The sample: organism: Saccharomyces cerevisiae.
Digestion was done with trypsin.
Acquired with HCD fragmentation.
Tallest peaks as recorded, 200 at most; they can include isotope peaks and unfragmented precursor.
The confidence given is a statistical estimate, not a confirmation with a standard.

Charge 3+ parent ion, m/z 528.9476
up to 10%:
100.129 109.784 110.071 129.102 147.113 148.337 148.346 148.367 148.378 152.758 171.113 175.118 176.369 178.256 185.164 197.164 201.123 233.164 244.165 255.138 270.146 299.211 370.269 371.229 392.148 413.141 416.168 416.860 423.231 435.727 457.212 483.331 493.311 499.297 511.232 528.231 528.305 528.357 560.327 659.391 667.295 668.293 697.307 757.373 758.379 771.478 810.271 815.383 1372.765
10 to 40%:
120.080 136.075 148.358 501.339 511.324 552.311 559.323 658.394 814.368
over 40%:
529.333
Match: KPYAVVLFDEFEK (99%)
Molecular formula: C77H113N15O21
Explained intensity: 24%
Bond coverage: 5 of 12
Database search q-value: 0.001
Observed mass: 1583.821 Da
Labelled peaks:
658.394	b6
559.323	b5
814.368	y6
136.075	imm(Y)
120.080	imm(F)
667.295	y5
129.102	y1-H2O
668.293	y5 iso1
560.327	b5 iso1
659.391	b6 iso1
771.478	b7
392.148	internal FDE
147.113	y1